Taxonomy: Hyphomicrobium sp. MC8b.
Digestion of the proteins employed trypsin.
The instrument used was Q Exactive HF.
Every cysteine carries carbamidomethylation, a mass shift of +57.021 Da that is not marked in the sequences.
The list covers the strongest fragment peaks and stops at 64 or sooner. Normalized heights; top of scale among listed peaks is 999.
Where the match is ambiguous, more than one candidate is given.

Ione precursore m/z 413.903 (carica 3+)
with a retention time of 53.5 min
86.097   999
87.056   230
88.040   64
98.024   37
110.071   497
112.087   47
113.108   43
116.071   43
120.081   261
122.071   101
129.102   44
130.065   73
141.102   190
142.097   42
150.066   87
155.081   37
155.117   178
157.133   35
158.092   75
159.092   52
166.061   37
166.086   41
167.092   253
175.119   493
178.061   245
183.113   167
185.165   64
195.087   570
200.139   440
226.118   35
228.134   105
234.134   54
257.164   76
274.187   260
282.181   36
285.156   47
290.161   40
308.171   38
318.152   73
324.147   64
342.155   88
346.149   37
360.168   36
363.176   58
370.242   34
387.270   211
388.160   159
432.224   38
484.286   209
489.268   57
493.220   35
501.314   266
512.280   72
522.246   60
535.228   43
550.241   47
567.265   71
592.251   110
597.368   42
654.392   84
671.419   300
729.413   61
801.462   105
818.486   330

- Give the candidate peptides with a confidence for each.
  NIGHFGLNLVR [secure, 99%]

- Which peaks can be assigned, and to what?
  175.119 [y1], 274.187 [y2], 387.270 [y3], 501.314 [y4], 671.419 [y6], 818.486 [y7], 228.134 [b2], 285.156 [b3], 158.092 [y1-NH3], 370.242 [y3-NH3], 484.286 [y4-NH3], 597.368 [y5-NH3], 654.392 [y6-NH3], 801.462 [y7-NH3], 87.056 [a1], 200.139 [a2], 167.092 [int. GH-CO], 195.087 [int. GH], 308.171 [int. IGH], 342.155 [int. GHF], 432.224 [int. FGLN], 86.097 [Imm-L/I], 110.071 [Imm-H], 112.087 [Imm-R-NH3], 120.081 [Imm-F]

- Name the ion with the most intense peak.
  Peak at m/z 86.097, assigned Imm-L/I: the immonium ion of leucine or isoleucine.

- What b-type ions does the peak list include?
  b2 and b3.

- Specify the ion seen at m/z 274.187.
  The ion at m/z 274.187 is y2, corresponding to the last 2 residues (VR), charge 1+.

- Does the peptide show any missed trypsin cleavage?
  None present.